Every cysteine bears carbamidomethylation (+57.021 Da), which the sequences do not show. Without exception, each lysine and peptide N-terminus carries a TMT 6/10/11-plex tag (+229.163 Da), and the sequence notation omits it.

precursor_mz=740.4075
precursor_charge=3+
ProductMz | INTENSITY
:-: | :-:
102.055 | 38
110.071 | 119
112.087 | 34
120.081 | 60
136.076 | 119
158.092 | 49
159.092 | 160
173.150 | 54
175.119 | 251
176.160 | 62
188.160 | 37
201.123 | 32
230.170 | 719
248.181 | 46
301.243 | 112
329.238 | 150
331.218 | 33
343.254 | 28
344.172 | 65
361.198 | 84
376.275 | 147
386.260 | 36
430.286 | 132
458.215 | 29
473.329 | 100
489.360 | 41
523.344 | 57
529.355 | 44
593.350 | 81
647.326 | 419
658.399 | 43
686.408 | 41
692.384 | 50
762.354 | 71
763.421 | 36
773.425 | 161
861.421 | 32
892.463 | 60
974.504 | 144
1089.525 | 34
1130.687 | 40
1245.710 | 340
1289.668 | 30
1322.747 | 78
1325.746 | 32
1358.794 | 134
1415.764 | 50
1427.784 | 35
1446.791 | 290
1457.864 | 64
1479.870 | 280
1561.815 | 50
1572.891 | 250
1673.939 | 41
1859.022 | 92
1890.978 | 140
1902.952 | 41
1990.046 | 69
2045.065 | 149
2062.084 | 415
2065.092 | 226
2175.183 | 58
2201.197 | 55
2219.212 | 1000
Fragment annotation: 2219.212 -> precursor, 230.170 -> cleaved tag, 647.326 -> y5, 1245.710 -> b7, 1446.791 -> y10, 175.119 -> y1, 1572.891 -> b10, 773.425 -> b5, 159.092 -> immonium W, 329.238 -> b1, 974.504 -> y8, 1890.978 -> y14, 1358.794 -> b8, 430.286 -> b2, 301.243 -> a1, 1859.022 -> b13, 361.198 -> y2, 762.354 -> y6, 344.172 -> y2-NH3, 1457.864 -> b9, 1561.815 -> y11, 158.092 -> y1-NH3, 529.355 -> b3, 658.399 -> b4, 1673.939 -> b11, 1130.687 -> b6, 102.055 -> immonium E, 1089.525 -> y9, 112.087 -> immonium R-NH3, 201.123 -> TV internal, 861.421 -> y7, 458.215 -> y3-NH3
Rank 1: VTVEDKDLVN[Deamidated]TANWR [almost certain]
Chemical formula: C92[13C]8H161N23[15N]2O31
Precursor mass error: +0.3 ppm
Cleavages seen: 13 of 14
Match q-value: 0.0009
From protein: Desmocollin-2 (DSC2, Q02487)
Residues: 376-390
Protein's organism: Homo sapiens
Measured neutral mass: 2218.201 Da
Order not shown by the fragments: A12-N13

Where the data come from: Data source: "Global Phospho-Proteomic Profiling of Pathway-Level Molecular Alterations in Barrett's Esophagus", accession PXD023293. Organism(s): Homo sapiens. Experimental condition: material: esophageal biopsy; multiplexed: Barrett's esophagus, paired adjacent normal and non-Barrett's control biopsies. The digestion used trypsin. Mass spectrometer used: Q Exactive HF-X. Peaks come from MaxQuant's processed lists, in which most multiply charged fragments are given as 1+.